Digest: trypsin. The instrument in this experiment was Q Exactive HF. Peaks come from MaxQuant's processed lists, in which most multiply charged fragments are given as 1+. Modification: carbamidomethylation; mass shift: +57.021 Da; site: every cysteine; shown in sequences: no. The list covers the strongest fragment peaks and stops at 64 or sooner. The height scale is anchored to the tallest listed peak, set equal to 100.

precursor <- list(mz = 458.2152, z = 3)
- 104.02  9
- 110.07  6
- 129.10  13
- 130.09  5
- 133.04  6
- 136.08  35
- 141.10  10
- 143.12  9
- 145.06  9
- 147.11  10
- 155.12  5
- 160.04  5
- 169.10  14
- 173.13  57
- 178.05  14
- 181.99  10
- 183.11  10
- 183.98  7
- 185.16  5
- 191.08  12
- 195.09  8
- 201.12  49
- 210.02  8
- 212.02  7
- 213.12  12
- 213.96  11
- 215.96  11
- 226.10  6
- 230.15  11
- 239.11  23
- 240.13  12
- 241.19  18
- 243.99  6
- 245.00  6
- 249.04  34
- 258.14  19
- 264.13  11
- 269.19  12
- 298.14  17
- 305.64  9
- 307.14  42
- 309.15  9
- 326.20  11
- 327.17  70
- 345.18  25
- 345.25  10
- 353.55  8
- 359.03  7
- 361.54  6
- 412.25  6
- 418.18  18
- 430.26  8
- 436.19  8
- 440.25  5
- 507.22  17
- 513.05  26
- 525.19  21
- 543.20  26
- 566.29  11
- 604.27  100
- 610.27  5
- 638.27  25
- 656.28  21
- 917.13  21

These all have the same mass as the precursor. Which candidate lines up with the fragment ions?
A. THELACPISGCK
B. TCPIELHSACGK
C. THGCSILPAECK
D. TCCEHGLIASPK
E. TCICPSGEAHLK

C, that is, THGCSILPAECK.

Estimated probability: 99%
Labelled peaks:
| m/z | ion |
|---|---|
| 110.07 | imm H |
| 129.10 | y1-H2O |
| 130.09 | y1-NH3 |
| 133.04 | imm C(cam) |
| 147.11 | y1 |
| 239.11 | b2 |
| 298.14 | int PAE |
| 307.14 | y2 |
| 418.18 | y3-H2O |
| 436.19 | y3 |
| 507.22 | y4 |
| 525.19 | b5-H2O |
| 543.20 | b5 |
| 604.27 | y5 |
| 638.27 | b6-H2O |
| 656.28 | b6 |